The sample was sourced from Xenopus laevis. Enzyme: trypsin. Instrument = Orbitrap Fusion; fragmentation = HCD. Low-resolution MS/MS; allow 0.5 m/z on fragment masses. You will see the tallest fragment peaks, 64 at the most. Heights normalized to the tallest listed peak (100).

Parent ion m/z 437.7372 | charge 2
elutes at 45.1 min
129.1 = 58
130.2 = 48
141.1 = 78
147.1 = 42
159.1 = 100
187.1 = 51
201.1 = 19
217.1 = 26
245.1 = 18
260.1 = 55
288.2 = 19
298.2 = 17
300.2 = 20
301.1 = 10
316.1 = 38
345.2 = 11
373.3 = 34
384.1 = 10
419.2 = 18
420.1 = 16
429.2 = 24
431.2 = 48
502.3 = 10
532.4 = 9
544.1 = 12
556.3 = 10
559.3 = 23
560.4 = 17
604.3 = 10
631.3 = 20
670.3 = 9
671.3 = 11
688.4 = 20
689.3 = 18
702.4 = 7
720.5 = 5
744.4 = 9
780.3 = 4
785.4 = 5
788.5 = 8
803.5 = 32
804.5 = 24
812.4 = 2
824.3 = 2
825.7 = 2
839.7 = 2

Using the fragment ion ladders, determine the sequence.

Neutral precursor mass: 873.460 Da, from m/z 437.7372 at charge 2+.

y series from the C-terminal end, starting value H2O + H+ (19.018):
y1 147.1: +128.1 = K/Q
y2 260.1: +113.0 = L/I
y3 373.3: +113.2 = L/I
y4 559.3: +186.0 = W
y5 688.4: +129.1 = E
y6 803.5: +115.1 = D
Taking the last y ion from MH+ leaves 71.0 = A

b ladder (N-terminus first), start = proton (1.007):
b 187.1: +186.1 = a gap, perhaps W, or A + D, or E + G, or S + V
b 316.1: +129.0 = E

The peptide in the match is ADEWLLK, at 873.460 Da by calculation. Telling L from I or K from Q takes more than these masses.

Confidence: confident, 99%
Peak labels:
- 129.1: y(1)-H2O
- 147.1: y(1)
- 187.1: b(2)
- 260.1: y(2)
- 288.2: a(3)
- 298.2: b(3)-H2O
- 316.1: b(3)
- 373.3: y(3)
- 559.3: y(4)
- 670.3: y(5)-H2O
- 671.3: y(5)-NH3
- 688.4: y(5)
- 785.4: y(6)-H2O
- 803.5: y(6)